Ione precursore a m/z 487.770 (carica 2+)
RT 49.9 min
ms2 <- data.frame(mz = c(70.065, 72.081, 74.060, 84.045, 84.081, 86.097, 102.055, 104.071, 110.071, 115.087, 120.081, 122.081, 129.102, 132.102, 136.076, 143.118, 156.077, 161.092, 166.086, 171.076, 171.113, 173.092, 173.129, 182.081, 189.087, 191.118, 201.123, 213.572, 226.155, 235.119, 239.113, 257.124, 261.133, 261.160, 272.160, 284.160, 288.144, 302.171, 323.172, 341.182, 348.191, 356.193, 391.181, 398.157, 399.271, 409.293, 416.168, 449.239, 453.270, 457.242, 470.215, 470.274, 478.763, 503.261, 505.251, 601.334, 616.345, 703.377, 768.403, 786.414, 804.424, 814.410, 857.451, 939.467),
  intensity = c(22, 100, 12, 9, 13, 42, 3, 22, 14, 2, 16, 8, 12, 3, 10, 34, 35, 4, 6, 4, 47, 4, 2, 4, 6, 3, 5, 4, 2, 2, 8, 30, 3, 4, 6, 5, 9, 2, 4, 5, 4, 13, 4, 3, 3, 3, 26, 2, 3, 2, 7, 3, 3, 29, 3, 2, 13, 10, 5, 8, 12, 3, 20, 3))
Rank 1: VATSIFVTH - confident, 99%
Molecular formula: C45H71N11O13; Theoretical neutral mass: 973.5233 Da; Share of listed intensity explained: 71%; Backbone bonds with an ion: 7 of 8; From protein: Protein prune homolog 2 (PRUNE2, Q8WUY3); Residues: 2231-2239; Protein's organism: Homo sapiens; Observed mass: 973.525 Da; Residues the ladder does not order: V1-A2
Labelled peaks: 72.081 Imm-V; 74.060 Imm-T; 86.097 Imm-L/I; 110.071 Imm-H; 120.081 Imm-F; 143.118 a2; 156.077 y1; 161.092 int. TS-CO; 171.076 int. TS-H2O; 171.113 b2; 173.092 int. AT; 173.129 int. SI-CO; 189.087 int. TS; 201.123 int. SI; 239.113 y2-H2O; 257.124 y2; 261.160 int. IF; 272.160 b3; 284.160 int. TSI-H2O; 302.171 int. TSI; 341.182 b4-H2O; 348.191 int. SIF; 356.193 y3; 449.239 int. TSIF; 478.763 p-H2O²⁺; 503.261 y4; 601.334 b6-H2O; 616.345 y5; 703.377 y6; 786.414 y7-H2O; 804.424 y7; 857.451 y8-H2O

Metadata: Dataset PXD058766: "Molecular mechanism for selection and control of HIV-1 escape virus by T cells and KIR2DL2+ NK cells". Organisms in this study: Homo sapiens and Human immunodeficiency virus 1. Keep in mind that nobody digested this sample with a protease before measuring it. Measured on Q Exactive HF.